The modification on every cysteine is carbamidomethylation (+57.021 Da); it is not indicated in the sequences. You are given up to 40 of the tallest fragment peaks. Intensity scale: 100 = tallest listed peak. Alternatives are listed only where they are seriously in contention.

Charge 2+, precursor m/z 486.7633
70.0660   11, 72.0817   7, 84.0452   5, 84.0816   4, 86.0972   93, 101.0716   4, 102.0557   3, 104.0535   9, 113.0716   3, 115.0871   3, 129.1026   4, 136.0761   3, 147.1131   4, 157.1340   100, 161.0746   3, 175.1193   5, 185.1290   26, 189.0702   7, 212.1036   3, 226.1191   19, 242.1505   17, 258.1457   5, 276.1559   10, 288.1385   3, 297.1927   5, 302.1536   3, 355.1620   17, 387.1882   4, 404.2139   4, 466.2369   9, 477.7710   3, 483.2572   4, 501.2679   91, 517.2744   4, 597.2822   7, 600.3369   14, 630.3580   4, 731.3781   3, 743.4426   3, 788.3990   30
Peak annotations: 147.1131 y1, 276.1559 y2, 404.2139 y3, 501.2679 y4, 600.3369 y5, 731.3781 y6, 788.3990 y7, 185.1290 b2, 242.1505 b3, 129.1026 y1-H2O, 258.1457 y2-H2O, 387.1882 y3-NH3, 483.2572 y4-H2O, 157.1340 a2, 161.0746 internal GM-CO, 189.0702 internal GM, 226.1191 internal PQ, 288.1385 internal GMV, 302.1536 internal LGM, 355.1620 internal PQE, 70.0660 immonium P, 72.0817 immonium V, 84.0452 immonium E-H2O, 84.0816 immonium K-NH3, 86.0972 immonium L/I, 101.0716 immonium Q, 102.0557 immonium E, 104.0535 immonium M
Top hit: ALGMVPQEK - 99%
Molecular formula: C42H73N11O13S | Intensity explained: 91% | Bonds covered: 7 of 8 | Protein match: GrpE protein homolog (FUG_LOCUS431663, A0A2H3FDN8) | Neutral mass: 971.512 Da | Order not shown by the fragments: A1-L2

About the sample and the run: The sample derives from Fusarium graminearum. Sample details: extract: stress granule-enriched fraction. Enzymatic digestion was performed using trypsin. Spectra were acquired on Q Exactive.